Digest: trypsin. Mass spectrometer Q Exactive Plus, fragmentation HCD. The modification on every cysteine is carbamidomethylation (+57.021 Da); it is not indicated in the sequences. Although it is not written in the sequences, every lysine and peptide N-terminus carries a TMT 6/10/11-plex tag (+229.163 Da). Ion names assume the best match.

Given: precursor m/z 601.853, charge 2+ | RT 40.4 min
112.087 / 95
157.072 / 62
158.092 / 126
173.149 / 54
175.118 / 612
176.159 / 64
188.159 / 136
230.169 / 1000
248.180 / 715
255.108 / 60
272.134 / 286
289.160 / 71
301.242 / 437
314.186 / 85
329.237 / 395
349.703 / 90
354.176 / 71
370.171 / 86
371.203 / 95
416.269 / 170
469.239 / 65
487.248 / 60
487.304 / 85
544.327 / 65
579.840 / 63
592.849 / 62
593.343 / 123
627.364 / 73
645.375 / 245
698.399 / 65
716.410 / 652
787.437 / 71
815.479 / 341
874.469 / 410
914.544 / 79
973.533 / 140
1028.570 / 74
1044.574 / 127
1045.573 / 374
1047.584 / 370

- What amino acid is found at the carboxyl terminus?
  Arginine (R).

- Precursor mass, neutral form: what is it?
  1201.691 Da; that is (m/z − 1.00728) times 2.

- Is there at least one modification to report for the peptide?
  No, none.

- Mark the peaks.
  y1 = 175.12 | y2 = 289.16 | y8 = 787.44 | y9 = 874.47 | b1 = 329.24 | b2 = 416.27 | b3 = 487.30 | b4 = 544.33 | b5 = 645.38 | b6 = 716.41 | b7 = 815.48 | b8 = 914.54 | y1-NH3 = 158.09 | y2-NH3 = 272.13 | y3-NH3 = 371.20 | b5-H2O = 627.36 | b6-H2O = 698.40 | a1 = 301.24 | parent-H2O 2+ = 592.85 | parent-NH3 2+ = 593.34 | imm R-NH3 = 112.09 | tag ion = 230.17

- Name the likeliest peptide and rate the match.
  VSAGTAVVNR
Certainty: 99%

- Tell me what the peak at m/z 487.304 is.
  m/z 487.304 represents b3, namely the first 3 residues (VSA), charge 1+.

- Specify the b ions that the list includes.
  b1, b2, b3, b4, b5, b6, b7 and b8.

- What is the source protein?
  Proteasome subunit beta type-9 (Psmb9, P28076), residues 40 to 49.

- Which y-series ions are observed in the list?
  y1, y2, y8 and y9.